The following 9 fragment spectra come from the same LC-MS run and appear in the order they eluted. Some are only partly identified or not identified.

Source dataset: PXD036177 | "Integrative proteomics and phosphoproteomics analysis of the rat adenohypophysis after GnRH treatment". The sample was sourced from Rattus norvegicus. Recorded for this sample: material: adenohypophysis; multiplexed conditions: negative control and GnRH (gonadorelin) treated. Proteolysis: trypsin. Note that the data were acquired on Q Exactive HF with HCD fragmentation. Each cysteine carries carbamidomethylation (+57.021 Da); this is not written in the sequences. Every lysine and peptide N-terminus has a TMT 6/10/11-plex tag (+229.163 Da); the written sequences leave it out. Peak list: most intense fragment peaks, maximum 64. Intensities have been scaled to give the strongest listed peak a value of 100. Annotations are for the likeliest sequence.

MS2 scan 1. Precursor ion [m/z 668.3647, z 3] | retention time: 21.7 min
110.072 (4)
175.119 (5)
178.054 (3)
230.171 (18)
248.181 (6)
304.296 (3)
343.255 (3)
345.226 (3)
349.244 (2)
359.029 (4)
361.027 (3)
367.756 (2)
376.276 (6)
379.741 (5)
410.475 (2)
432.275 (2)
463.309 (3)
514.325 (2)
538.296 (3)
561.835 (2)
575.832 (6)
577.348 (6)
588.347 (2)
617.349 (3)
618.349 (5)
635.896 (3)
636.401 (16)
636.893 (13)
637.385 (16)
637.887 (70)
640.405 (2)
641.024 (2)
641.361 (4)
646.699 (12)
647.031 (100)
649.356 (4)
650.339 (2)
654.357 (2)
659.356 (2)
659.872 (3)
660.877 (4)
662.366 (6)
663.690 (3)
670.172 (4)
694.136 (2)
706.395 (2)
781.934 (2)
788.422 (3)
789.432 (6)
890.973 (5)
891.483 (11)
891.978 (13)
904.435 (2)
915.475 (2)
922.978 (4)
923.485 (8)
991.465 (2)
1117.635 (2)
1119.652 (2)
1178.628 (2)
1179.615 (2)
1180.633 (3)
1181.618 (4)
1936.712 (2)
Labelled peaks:
- 376.276: y1
- 463.309: y2
- 577.348: y3
- 706.395: y4
- 367.756: b2²⁺
- 432.275: b3²⁺
- 575.832: b6²⁺
- 649.356: b7²⁺
- 789.432: y5-CH4SO
- 349.244: a1
- 647.031: precursor-CH4SO³⁺
- 662.366: precursor-H2O³⁺
- 230.171: intact tag
Leading candidate: FKEGTEM[Oxidation]ENSK
Confidence in the match: good
Close rivals: none found
Mods: oxidation on M7
Mass error: +3.6 ppm
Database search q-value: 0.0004
Taxon: Rattus norvegicus

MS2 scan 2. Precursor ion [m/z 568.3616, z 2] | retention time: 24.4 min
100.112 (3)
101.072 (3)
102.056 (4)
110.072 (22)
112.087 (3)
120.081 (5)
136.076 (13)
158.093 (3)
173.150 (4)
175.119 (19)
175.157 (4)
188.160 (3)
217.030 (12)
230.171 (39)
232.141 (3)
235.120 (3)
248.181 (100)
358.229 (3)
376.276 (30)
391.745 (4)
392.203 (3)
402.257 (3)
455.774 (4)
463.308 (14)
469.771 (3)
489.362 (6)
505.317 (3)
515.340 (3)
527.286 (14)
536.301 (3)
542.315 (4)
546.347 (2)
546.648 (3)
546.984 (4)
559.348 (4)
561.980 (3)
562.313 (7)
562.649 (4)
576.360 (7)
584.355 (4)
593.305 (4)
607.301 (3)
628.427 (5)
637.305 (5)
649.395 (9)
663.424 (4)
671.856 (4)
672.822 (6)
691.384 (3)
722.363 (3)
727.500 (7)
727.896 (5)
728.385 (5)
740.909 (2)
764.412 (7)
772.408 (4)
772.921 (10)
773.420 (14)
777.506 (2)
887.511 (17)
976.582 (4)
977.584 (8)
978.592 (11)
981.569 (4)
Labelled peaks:
- 175.119: y1
- 402.257: b2
- 515.340: b3
- 628.427: b4
- 727.500: b5
- 158.093: y1-NH3
- 392.203: y3-NH3
- 110.072: immonium H
- 112.087: immonium R-NH3
- 230.171: intact tag
Leading candidate: TAIIVPHR
Confidence in the match: good
Close rivals: none found
Mods: only the fixed ones
Mass error: +0.9 ppm
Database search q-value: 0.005
Taxon: Rattus norvegicus

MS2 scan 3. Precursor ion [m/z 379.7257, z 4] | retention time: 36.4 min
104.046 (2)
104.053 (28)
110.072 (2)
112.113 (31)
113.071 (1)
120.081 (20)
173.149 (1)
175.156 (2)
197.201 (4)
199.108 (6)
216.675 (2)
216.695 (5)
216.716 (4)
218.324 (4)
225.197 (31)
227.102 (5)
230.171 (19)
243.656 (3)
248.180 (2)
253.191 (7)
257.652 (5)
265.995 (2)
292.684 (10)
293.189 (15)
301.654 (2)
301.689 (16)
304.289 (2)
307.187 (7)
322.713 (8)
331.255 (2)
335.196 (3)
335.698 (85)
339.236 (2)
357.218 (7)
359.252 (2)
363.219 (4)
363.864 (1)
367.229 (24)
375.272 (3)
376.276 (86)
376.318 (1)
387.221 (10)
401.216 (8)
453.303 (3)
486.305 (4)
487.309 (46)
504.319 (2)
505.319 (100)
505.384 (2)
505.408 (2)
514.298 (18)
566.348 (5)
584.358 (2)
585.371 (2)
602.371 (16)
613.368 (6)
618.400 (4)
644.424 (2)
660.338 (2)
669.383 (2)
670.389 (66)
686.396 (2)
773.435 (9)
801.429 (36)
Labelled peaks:
- 376.276: y1
- 505.319: y2
- 602.371: y3
- 301.689: y3²⁺
- 367.229: b1
- 514.298: b2
- 257.652: b2²⁺
- 613.368: b3
- 307.187: b3²⁺
- 670.389: b4
- 335.698: b4²⁺
- 801.429: b5
- 401.216: b5²⁺
- 359.252: y1-NH3
- 487.309: y2-H2O
- 584.358: y3-H2O
- 292.684: y3-H2O²⁺
- 339.236: a1
- 486.305: a2
- 585.371: a3
- 773.435: a5
- 199.108: internal-PE-CO
- 227.102: internal-PE
- 104.053: immonium M
- 110.072: immonium H
- 120.081: immonium F
- 230.171: intact tag
Leading candidate: HFVGMLPEK
Confidence in the match: firm
Close rivals: none found
Mods: only the fixed ones
Mass error: +3.4 ppm
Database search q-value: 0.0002

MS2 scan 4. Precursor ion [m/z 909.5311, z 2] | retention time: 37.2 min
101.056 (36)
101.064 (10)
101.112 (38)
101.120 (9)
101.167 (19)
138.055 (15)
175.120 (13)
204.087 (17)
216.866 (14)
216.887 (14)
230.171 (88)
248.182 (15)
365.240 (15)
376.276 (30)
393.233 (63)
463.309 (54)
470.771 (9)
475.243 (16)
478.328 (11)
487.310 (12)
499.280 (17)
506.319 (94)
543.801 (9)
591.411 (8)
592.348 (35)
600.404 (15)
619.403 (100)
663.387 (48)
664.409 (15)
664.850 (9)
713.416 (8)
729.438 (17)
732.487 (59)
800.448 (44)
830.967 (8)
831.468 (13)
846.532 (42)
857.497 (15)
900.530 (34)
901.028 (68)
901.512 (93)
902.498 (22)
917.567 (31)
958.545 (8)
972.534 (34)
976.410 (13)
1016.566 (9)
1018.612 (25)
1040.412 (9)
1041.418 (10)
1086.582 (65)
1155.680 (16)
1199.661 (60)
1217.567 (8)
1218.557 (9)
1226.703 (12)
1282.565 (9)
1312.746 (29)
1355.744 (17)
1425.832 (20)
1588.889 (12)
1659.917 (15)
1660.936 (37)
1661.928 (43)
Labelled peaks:
- 376.276: y1
- 463.309: y2
- 592.348: y3
- 663.387: y4
- 800.448: y5
- 972.534: y7
- 1086.582: y8
- 1199.661: y9
- 1312.746: y10
- 1425.832: y11
- 713.416: y11²⁺
- 393.233: b1
- 506.319: b2
- 619.403: b3
- 732.487: b4
- 846.532: b5
- 917.567: b6
- 1018.612: b7
- 1155.680: b8
- 1226.703: b9
- 1355.744: b10
- 365.240: a1
- 478.328: a2
- 591.411: a3
- 900.530: precursor-H2O²⁺
- 901.028: precursor-NH3²⁺
- 230.171: intact tag
Leading candidate: YLILNATHAESK
Confidence in the match: firm
Close rivals: none found
Mods: only the fixed ones
Mass error: +1.3 ppm
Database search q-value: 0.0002
Taxon: Rattus norvegicus

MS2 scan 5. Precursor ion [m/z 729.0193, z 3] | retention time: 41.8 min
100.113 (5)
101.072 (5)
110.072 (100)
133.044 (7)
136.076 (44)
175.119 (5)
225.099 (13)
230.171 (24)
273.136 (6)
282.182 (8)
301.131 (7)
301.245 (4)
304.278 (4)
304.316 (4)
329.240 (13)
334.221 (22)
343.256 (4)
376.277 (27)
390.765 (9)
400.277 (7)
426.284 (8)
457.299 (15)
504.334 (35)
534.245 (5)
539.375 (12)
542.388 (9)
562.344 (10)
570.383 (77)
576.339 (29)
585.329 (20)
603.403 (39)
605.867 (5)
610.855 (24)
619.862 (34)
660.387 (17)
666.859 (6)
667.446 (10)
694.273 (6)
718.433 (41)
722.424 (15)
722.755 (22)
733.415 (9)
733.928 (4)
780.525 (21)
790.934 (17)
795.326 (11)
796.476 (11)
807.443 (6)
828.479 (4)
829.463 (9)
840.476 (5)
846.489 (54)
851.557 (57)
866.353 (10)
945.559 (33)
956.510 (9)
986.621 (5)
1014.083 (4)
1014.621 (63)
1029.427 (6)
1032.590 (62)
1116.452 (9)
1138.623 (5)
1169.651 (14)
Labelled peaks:
- 175.119: y1
- 534.245: y4
- 694.273: y5
- 795.326: y6
- 866.353: y7
- 1029.427: y8
- 1116.452: y9
- 343.256: b1
- 539.375: b3
- 796.476: b5
- 956.510: b6
- 1138.623: b8-H2O
- 101.072: immonium Q
- 133.044: immonium C(cam)
- 136.076: immonium Y
- 230.171: intact tag
Leading candidate: LPVQECLSYATCAQCR
Confidence in the match: good
Close rivals: none found
Mods: only the fixed ones
Mass error: +1.5 ppm
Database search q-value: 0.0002
Taxon: Rattus norvegicus
Probable second peptide in the scan: VAGIPLAYHSVQDVQK [z=3] - y1 376.277, b2 400.277, b3 457.299, y2 504.334, b4 570.383, y3 603.403, y4 718.433, y5 846.489, b7 851.557, y6 945.559, b8 1014.621, y7 1032.590, y8 1169.651

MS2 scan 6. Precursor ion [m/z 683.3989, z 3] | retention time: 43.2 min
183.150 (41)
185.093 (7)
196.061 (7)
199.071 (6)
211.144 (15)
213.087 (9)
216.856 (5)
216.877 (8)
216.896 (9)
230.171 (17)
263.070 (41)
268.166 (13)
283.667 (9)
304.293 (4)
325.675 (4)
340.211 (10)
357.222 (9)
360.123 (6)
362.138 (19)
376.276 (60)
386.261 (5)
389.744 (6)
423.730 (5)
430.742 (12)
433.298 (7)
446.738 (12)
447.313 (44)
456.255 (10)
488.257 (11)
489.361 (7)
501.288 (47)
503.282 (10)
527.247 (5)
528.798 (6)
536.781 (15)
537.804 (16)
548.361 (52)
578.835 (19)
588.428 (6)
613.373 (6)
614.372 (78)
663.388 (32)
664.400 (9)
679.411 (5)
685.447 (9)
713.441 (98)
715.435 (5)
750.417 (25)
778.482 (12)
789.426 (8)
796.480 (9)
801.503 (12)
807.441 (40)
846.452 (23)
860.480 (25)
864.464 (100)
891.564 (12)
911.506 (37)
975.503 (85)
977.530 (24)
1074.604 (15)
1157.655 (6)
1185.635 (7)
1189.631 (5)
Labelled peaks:
- 376.276: y1
- 433.298: y2
- 801.503: y6
- 325.675: b4²⁺
- 446.738: b6²⁺
- 503.282: b7²⁺
- 230.171: intact tag
Leading candidate: GEPHLELLEPATVGK
Confidence in the match: good
Close rivals: none found
Mods: only the fixed ones
Mass error: +1.4 ppm
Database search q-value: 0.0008
Taxon: Rattus norvegicus
Probable second peptide in the scan: GVDIVM[Oxidation]DPLGGSDTAK [z=3] - b2 386.261, y2 447.313, b3 501.288, y3 548.361, b4 614.372, y4 663.388, b5 713.441, y5 750.417, y6 807.441, b6 860.480, y7 864.464, b7 975.503, y9 1074.604, b9 1185.635, y10 1189.631

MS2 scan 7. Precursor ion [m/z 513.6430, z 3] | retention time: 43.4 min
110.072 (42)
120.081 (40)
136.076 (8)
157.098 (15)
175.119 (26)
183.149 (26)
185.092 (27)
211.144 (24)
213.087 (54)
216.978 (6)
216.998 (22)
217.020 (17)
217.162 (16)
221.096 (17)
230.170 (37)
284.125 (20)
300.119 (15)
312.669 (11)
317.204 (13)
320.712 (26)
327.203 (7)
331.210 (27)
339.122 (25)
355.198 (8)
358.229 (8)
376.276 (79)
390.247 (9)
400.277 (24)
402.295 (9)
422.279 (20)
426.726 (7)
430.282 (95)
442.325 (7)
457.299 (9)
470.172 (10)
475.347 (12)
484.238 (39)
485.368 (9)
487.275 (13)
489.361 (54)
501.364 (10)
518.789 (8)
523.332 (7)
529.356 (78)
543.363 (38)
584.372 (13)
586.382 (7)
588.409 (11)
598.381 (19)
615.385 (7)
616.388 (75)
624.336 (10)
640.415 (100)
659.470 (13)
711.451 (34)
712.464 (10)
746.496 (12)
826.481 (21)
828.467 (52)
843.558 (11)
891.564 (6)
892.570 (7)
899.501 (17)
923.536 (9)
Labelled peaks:
- 175.119: y1
- 331.210: y3
- 543.363: y5
- 640.415: y6
- 320.712: y6²⁺
- 711.451: y7
- 826.481: y8
- 923.536: y9
- 317.204: b1
- 430.282: b2
- 529.356: b3
- 616.388: b4
- 828.467: b6
- 899.501: b7
- 598.381: b4-H2O
- 402.295: a2
- 501.364: a3
- 157.098: internal-VG
- 183.149: internal-PL-CO
- 185.092: internal-SP
- 211.144: internal-PL
- 213.087: internal-PD
- 284.125: internal-PDA
- 300.119: internal-SPD
- 230.170: intact tag
Leading candidate: SLVSPDAPLVGVR
Confidence in the match: firm
Close rivals: none found
Mods: only the fixed ones
Mass error: +2.7 ppm
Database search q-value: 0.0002
Taxon: Rattus norvegicus

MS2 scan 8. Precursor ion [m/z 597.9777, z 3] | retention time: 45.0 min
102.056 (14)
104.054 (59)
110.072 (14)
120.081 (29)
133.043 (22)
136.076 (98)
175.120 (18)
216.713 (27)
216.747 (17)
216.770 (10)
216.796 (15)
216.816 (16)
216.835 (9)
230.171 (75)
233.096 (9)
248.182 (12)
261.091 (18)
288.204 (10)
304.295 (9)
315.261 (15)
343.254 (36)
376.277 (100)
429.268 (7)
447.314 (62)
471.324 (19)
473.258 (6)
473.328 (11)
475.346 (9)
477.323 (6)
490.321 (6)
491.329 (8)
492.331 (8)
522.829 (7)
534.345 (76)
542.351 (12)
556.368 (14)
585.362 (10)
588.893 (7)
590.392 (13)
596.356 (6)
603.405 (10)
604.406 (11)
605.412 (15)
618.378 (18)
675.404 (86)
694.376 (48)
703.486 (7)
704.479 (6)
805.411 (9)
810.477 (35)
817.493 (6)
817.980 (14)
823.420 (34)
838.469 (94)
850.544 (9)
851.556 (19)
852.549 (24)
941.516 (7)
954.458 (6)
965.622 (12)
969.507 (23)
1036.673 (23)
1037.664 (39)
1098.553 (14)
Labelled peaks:
- 376.277: y1
- 447.314: y2
- 534.345: y3
- 694.376: y4
- 823.420: y5
- 954.458: y6
- 343.254: b1
- 618.378: b4
- 675.404: b5
- 838.469: b6
- 969.507: b7
- 1098.553: b8
- 805.411: y5-H2O
- 315.261: a1
- 810.477: a6
- 941.516: a7
- 233.096: internal-ME-CO
- 261.091: internal-ME
- 102.056: immonium E
- 104.054: immonium M
- 120.081: immonium F
- 133.043: immonium C(cam)
- 136.076: immonium Y
- 230.171: intact tag
Leading candidate: IGAFGYMECSAK
Confidence in the match: firm
Close rivals: none found
Mods: only the fixed ones
Mass error: +0.6 ppm
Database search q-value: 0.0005
Taxon: Rattus norvegicus

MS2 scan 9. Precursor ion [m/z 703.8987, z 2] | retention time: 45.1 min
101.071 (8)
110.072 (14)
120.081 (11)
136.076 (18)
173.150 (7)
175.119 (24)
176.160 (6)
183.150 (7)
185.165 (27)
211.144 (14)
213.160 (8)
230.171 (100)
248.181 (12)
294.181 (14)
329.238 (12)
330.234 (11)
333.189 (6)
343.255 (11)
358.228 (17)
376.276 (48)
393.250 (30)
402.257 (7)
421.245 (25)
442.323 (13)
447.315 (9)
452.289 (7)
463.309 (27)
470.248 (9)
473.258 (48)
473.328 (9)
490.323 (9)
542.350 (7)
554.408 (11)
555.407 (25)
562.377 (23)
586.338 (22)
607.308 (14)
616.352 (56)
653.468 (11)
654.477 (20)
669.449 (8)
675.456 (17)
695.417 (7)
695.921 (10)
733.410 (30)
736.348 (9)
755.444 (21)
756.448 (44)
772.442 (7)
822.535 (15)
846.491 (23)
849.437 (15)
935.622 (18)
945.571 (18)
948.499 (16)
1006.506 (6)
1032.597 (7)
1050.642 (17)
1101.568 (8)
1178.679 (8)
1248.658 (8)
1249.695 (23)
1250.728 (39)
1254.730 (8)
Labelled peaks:
- 175.119: y1
- 1006.506: b7
- 1101.568: b8-H2O
- 230.171: intact tag
Leading candidate: CSSVLETIIR
Confidence in the match: tentative
Close rivals: QDLSAESAK, speculative
More than one peptide fits the precursor and some of the fragments.
Probable second peptide in the scan: QDLFIVSK [z=2] - y1 376.276, y2 463.309, b2 473.258, y3 562.377, b3 586.338, y4 675.456, b4 733.410, b5 846.491, b7 1032.597, y7 1050.642